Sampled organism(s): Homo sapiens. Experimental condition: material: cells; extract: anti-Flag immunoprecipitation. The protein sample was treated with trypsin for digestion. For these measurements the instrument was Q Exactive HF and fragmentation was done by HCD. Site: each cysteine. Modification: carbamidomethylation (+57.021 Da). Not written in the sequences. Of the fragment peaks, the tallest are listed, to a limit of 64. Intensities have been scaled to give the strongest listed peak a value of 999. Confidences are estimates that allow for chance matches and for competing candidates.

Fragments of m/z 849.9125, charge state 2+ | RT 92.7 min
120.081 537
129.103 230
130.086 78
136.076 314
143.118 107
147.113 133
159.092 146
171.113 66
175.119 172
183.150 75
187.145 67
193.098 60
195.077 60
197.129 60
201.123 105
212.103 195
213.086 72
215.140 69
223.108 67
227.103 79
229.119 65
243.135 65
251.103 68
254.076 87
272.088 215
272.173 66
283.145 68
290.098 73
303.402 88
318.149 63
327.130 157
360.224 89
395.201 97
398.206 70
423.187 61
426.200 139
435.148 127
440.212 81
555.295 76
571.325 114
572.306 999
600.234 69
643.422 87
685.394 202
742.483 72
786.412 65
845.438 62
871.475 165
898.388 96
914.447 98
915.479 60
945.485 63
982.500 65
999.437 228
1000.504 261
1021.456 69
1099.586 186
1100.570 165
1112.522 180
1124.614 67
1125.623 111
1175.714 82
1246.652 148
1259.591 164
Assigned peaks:
m/z 175.119: y1
m/z 395.201: y3
m/z 898.388: y8
m/z 999.437: y9
m/z 1112.522: y10
m/z 1259.591: y11
m/z 212.103: b2
m/z 327.130: b3
m/z 440.212: b4
m/z 195.077: b2-NH3
m/z 423.187: b4-NH3
m/z 120.081: Imm-F
m/z 136.076: Imm-Y
Sequence: NPDLFLTSEATDYGR
Certainty: highly likely, 90%
Also possible: none close
Formula: C74H111N19O27 | Theoretical neutral mass: 1697.7897 Da | Mass error: +12.2 ppm | Explained intensity: 28% | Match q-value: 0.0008 | From protein: Reticulocalbin-2 (RCN2, Q14257) | Position in protein: 291-305 | Peptide ends: one end was not made by the enzyme | Order not shown by the fragments: N1-P2, S8-D12, Y13-G14